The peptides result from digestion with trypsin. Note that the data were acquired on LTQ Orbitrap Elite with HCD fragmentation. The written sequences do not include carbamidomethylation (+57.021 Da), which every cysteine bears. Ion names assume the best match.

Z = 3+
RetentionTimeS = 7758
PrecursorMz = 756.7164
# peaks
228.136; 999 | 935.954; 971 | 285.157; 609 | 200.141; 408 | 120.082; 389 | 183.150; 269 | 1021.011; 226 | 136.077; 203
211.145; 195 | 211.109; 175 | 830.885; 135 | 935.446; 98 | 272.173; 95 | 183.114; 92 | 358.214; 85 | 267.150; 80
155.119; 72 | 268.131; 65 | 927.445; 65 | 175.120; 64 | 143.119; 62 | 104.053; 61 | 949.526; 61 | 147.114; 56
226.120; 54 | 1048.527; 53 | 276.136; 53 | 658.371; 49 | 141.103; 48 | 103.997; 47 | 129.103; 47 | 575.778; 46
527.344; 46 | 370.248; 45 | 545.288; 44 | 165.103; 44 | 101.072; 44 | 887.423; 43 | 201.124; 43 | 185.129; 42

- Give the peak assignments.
  228.136 is b2; 935.954 is y15(2+); 285.157 is b3; 200.141 is a2; 120.082 is immonium F; 183.150 is int(IP-CO); 1021.011 is y17(2+); 136.077 is immonium Y; 211.145 is int(IP); 211.109 is b2-NH3; 830.885 is y13(2+); 272.173 is y2; 358.214 is int(PIF); 267.150 is b3-H2O; 268.131 is b3-NH3; 927.445 is y15-NH3(2+); 175.120 is y1; 575.778 is y9(2+); 527.344 is y4; 887.423 is y14(2+)

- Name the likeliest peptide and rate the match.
  NLGIPIFFSEYGCNEVRPR - very strong

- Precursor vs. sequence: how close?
  Computed m/z 756.7125, giving +5.1 ppm error.

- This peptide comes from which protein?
  pH-responsive protein 2 (PHR2, O13318), residues 251 to 269.

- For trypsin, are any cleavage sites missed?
  No.